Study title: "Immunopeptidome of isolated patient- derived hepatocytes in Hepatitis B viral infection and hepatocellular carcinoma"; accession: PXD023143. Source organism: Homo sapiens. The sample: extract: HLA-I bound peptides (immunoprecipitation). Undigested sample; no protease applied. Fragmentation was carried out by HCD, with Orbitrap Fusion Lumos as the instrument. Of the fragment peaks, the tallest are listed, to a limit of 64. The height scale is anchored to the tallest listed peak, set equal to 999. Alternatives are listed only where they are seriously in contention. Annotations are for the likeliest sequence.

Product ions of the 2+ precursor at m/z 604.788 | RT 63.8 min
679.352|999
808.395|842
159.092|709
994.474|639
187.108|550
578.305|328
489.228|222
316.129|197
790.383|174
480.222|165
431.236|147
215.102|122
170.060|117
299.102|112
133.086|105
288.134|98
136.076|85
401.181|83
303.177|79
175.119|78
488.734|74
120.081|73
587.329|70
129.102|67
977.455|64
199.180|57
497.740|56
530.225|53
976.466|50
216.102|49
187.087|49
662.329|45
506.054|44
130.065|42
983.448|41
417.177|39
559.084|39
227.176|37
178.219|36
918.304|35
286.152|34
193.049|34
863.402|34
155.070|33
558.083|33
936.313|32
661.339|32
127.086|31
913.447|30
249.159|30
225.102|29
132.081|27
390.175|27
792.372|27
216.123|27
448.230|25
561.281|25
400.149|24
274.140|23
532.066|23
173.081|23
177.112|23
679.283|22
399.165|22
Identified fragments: 175.119: y1, 303.177: y2, 431.236: y3, 578.305: y4, 679.352: y5, 808.395: y6, 994.474: y7, 497.740: y7^2, 215.102: b2, 401.181: b3, 530.225: b4, 286.152: y2-NH3, 561.281: y4-NH3, 661.339: y5-H2O, 662.329: y5-NH3, 790.383: y6-H2O, 976.466: y7-H2O, 977.455: y7-NH3, 488.734: y7-H2O^2, 489.228: y7-NH3^2, 187.108: a2, 288.134: internal-WE-CO, 316.129: internal-WE, 399.165: internal-WET-H2O, 417.177: internal-WET, 120.081: Imm-F, 159.092: Imm-W
Proposed sequence: DVWETFQQR - 0.99
Modified residues: none | Calculated mass: 1207.5622 Da | Share of listed intensity explained: 77% | Backbone bonds with an ion: 7 of 8 | Protein match: Long-chain fatty acid transport protein 5 (SLC27A5, Q9Y2P5) | Observed mass: 1207.561 Da